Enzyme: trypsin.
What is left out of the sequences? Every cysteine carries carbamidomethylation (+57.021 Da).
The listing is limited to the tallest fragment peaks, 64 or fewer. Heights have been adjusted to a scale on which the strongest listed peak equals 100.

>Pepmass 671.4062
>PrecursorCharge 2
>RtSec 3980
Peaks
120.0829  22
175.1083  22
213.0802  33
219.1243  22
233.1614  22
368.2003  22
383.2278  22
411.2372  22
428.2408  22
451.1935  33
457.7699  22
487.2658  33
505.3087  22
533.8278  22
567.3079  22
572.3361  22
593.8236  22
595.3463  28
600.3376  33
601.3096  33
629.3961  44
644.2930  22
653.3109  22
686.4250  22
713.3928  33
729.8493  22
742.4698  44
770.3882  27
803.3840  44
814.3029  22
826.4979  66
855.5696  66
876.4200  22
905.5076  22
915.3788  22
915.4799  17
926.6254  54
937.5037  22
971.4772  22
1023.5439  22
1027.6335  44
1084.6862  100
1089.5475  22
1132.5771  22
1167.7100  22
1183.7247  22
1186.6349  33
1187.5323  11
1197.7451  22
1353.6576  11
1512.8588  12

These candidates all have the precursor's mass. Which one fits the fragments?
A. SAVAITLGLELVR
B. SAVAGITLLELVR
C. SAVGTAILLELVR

The peptide is SAVGTAILLELVR (C).

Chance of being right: 0.99
Peak labels: 533.8278: y10-H2O++, 572.3361: a7, 600.3376: b7, 629.3961: y5, 742.4698: y6, 826.4979: b9, 855.5696: y7, 1027.6335: y9, 1084.6862: y10, 1167.7100: b12, 1183.7247: y11